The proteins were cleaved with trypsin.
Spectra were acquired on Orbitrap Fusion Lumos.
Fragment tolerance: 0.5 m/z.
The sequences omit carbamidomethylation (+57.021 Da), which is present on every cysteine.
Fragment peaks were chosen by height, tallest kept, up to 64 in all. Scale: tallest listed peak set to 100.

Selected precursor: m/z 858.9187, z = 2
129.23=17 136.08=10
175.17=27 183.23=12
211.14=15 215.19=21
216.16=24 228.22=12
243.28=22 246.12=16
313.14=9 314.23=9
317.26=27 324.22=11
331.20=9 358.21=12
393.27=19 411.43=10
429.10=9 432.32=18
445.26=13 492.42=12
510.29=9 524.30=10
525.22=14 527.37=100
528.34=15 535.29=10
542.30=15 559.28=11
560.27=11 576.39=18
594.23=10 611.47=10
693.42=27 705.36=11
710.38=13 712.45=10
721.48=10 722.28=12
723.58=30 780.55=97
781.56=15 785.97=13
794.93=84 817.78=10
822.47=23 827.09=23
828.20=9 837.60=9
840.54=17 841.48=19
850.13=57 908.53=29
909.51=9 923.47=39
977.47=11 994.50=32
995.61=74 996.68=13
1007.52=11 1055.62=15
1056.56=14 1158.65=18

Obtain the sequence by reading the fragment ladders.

Converting the precursor at m/z 858.9187 (2+) to neutral mass gives 1715.823 Da.

y-ion ladder, read starting at the C-terminus, from H2O plus a proton (19.018):
y1 175.17: +156.15 = R
y2 246.12: +70.95 = A
y3 317.26: +71.14 = A
y5 527.37: +210.11 = a gap that may be L/I + P (this step gives no order)
y7 723.58: +196.21 = a gap that may be P + V (this step gives no order)
y8 780.55: +56.97 = G
y9 908.53: +127.98 = K/Q
y10 995.61: +87.08 = S
y11 1158.65: +163.04 = Y
MH+ - last y ion: 558.18 = a gap, not read here

The b ions, taken from the N-terminus, build up from a proton (1.007):
b2 216.16: +215.15 = a gap that may be K/Q + S, or N + T (this step gives no order)
b3 331.20: +115.04 = D
b4 445.26: +114.06 = N
b5 559.28: +114.02 = N
b6 722.28: +163.00 = Y
b ion 994.50: +272.22 = a gap, not read here

These steps get as far as [215.15]DNNYS(K/Q)G[196.21][210.11]AAR, leaving the gaps open.

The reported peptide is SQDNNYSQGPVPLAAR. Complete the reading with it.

215.15 Da is SQ, whose residues add up to 215.091.
196.21 Da is PV, whose residues add up to 196.121.
210.11 Da is PL, whose residues add up to 210.137.
Peptide mass: 1715.823 Da (calculated).

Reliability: very strong
Matched peaks:
y1: 175.17
y2: 246.12
y3: 317.26
y5: 527.37
y7: 723.58
y8: 780.55
y9: 908.53
y10: 995.61
y11: 1158.65
b2: 216.16
b3: 331.20
b4: 445.26
b5: 559.28
b6: 722.28
b9: 994.50
y2-H2O: 228.22
b3-H2O: 313.14
b5-NH3: 542.30
b6-NH3: 705.36
precursor-H2O++: 850.13
Imm-Y: 136.08
y5 isotope: 528.34
y8 isotope: 781.56
y9 isotope: 909.51
y10 isotope: 996.68